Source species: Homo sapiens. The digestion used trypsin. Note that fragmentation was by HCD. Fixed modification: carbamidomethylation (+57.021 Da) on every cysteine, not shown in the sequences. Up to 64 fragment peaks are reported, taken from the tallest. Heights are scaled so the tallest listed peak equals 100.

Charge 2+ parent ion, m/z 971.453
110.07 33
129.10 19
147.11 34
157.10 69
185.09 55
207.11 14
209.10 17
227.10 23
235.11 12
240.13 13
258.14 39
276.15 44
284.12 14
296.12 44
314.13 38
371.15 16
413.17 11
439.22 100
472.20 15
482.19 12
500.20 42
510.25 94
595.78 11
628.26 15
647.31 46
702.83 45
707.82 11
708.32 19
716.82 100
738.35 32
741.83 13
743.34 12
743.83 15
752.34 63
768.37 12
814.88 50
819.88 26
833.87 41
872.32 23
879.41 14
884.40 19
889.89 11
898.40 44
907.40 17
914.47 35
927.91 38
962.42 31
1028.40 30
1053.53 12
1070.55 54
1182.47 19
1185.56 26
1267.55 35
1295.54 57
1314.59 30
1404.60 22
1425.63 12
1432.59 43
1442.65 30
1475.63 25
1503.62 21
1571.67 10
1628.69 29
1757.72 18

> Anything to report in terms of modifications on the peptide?
Modifications to report: none.

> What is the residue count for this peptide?
A total of 17 residues.

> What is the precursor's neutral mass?
A neutral mass of 1940.891 Da follows from (m/z − 1.00728) × 2.

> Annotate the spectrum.
* 110.07 = imm(H)
* 129.10 = y1-H2O
* 147.11 = y1
* 157.10 = a2
* 185.09 = b2
* 207.11 = internal AY-CO
* 209.10 = internal HA
* 227.10 = internal PE
* 235.11 = internal AY
* 258.14 = y2-H2O
* 276.15 = y2
* 284.12 = internal PEG
* 296.12 = b3-H2O
* 314.13 = b3
* 371.15 = b4
* 413.17 = internal PEGE
* 439.22 = y3
* 472.20 = a5
* 482.19 = b5-H2O
* 500.20 = b5
* 510.25 = y4
* 628.26 = b6
* 647.31 = y5
* 707.82 = b13-H2O^2
* 716.82 = b13^2
* 743.34 = b14-H2O^2
* 743.83 = b14-NH3^2
* 752.34 = b14^2
* 814.88 = y14^2
* 833.87 = b15^2
* 872.32 = b8
* 879.41 = y15^2
* 889.89 = b16-NH3^2
* 898.40 = b16^2
* 914.47 = y8

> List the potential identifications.
SPEGEQEDRPGLHAYEK
Confidence in the match: 99%

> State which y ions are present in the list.
y1, y2, y3, y4, y5, y8, y14 and y15.

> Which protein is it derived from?
Lymphocyte-specific protein 1 (LSP1, P33241), residues 111 to 127.

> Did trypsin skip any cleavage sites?
None were missed.

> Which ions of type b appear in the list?
b2, b3, b4, b5, b6, b8, b13, b14, b15 and b16.